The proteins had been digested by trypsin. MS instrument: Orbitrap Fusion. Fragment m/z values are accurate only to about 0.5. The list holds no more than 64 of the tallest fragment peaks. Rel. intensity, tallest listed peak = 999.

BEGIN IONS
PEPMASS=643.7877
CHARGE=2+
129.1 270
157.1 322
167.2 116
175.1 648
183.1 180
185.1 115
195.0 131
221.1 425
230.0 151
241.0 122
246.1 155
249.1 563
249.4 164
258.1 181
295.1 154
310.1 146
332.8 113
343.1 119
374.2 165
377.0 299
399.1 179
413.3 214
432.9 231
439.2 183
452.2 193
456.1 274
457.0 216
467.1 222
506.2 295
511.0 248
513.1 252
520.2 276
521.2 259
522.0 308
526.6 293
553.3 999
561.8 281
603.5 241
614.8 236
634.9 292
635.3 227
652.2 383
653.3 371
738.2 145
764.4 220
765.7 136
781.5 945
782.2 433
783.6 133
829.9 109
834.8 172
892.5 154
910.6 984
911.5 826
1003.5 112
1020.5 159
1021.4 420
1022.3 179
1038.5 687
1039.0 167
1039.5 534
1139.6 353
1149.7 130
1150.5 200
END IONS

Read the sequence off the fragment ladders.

Precursor neutral mass is 1285.561 Da (m/z 643.7877, charge state 2+).

The y-ion series, read from the C-terminus, with a start of 19.018 (water plus a proton):
y1 175.1: +156.1 = R
y3 439.2: +264.1 = a gap that may be T + Y (this step gives no order)
y4 553.3: +114.1 = N
y5 652.2: +98.9 = V
y6 781.5: +129.3 = E
y7 910.6: +129.1 = E
y8 1038.5: +127.9 = K/Q
y9 1139.6: +101.1 = T
Beyond the last y ion, up to the whole peptide (MH+): 147.0 = tentatively F, or M(+15.99)

b ladder, starting at 1.007 for a proton, read from the N-terminus:
b2 249.1: +248.1 = a gap that may be F + T, or M(+15.99) + T (this step gives no order)
b3 377.0: +127.9 = K/Q
b4 506.2: +129.2 = E

Partial sequence: [gap 147.0]T(K/Q)EEVN[gap 264.1]R.

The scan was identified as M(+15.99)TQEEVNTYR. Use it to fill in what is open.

147.0 = M(+15.99) (calculated 147.035)
264.1 = TY (calculated 264.111)
Total: 1285.561 Da calculated, 1285.561 Da from the precursor.

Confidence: 0.99
Ions assigned: 157.1 y(1)-H2O, 175.1 y(1), 221.1 a(2), 249.1 b(2), 377.0 b(3), 439.2 y(3), 506.2 b(4), 553.3 y(4), 634.9 parent-H2O++, 652.2 y(5), 764.4 y(6)-NH3, 781.5 y(6), 892.5 y(7)-H2O, 910.6 y(7), 1020.5 y(8)-H2O, 1038.5 y(8), 1139.6 y(9)